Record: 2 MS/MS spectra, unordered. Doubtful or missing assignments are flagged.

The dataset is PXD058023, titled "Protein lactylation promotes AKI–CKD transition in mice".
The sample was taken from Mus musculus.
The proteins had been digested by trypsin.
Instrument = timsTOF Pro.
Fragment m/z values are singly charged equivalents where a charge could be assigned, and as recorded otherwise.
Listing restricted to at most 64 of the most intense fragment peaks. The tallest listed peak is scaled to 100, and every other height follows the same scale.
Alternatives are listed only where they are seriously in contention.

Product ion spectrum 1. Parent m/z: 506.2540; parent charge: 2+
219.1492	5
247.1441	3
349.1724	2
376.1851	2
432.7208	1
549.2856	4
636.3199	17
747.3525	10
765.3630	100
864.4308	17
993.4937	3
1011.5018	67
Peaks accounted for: 349.1724 = y3 +SDK, 549.2856 = y4 +K(+72.02), 636.3199 = y5 +S, 765.3630 = y6 +E, 864.4308 = y7 +V, 432.7208 = y7²⁺, 247.1441 = b2 +FV, 376.1851 = b3 +E, 747.3525 = y6-H2O, 219.1492 = a2, 1011.5018 = precursor
Best hit: FVESK(+72.02)SDK
How sure: 75%

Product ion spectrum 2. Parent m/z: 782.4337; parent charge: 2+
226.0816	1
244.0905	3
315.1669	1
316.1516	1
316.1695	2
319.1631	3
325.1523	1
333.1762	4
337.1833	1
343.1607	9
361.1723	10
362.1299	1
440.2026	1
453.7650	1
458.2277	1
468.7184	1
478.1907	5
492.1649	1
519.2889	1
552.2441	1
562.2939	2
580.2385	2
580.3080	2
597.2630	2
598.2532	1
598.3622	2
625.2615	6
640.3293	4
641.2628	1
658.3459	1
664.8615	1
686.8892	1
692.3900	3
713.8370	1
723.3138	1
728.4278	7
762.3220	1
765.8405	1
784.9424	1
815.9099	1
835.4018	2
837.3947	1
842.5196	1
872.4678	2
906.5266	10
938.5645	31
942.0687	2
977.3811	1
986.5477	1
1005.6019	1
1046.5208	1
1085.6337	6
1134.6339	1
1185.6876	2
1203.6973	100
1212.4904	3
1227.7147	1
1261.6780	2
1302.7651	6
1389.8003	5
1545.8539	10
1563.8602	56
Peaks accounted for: 319.1631 = y3 +DGK, 692.3900 = y6 +LFI, 906.5266 = y7 +K(+86.04), 453.7650 = y7²⁺, 1005.6019 = y8 +V, 1203.6973 = y10 +PT, 1302.7651 = y11 +V, 1389.8003 = y12 +S, 361.1723 = b4, 458.2277 = b5 +P, 658.3459 = b7 +TV, 872.4678 = b8 +K(+86.04), 562.2939 = y5-NH3, 1185.6876 = y10-H2O, 686.8892 = y12-NH3²⁺, 244.0905 = b3-H2O, 343.1607 = b4-H2O, 640.3293 = b7-H2O, 1227.7147 = b11-H2O, 333.1762 = a4, 1563.8602 = precursor
Best hit: SSSVPTVK(+86.04)LFIDGK
How sure: 90%
Chemical formula: C71H118N16O23 | Bonds covered: 8 of 13 | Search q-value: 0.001 | Taxon: Mus musculus | Cleavage: one end was not made by the enzyme | Order not fixed by the main ion series: L9-I11, D12-K14